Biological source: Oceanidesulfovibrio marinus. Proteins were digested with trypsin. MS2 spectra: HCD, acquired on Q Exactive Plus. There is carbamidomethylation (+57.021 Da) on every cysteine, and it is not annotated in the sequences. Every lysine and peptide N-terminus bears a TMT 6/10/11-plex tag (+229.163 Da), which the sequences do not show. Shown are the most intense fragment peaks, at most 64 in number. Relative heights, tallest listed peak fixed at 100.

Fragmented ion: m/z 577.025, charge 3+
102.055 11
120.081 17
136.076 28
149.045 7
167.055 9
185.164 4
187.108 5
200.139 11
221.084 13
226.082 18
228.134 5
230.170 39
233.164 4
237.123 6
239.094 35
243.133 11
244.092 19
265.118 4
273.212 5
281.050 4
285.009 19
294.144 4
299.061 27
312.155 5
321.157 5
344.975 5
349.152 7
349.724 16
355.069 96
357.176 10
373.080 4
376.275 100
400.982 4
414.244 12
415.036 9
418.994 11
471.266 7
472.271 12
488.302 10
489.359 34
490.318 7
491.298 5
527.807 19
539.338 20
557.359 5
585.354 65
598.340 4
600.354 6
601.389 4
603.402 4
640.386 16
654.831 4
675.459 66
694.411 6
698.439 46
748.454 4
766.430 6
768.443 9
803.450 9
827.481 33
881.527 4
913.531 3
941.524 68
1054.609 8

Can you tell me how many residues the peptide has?
The peptide is 12 residues long.

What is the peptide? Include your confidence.
  NAGLLENIVSLK 99%

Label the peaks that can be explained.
{"376.275": "y1+", "941.524": "b7+", "675.459": "y4+", "585.354": "b4+", "698.439": "b5+", "230.170": "intact tag", "489.359": "y2+", "827.481": "b6+", "244.092": "int(EN)", "226.082": "int(EN-H2O)", "472.271": "b3+", "102.055": "imm. E", "243.133": "int(LE)", "200.139": "int(NI-CO)", "357.176": "int(LEN)", "1054.609": "b8+", "557.359": "a4+", "228.134": "int(NI)", "187.108": "int(VS)", "913.531": "a7+"}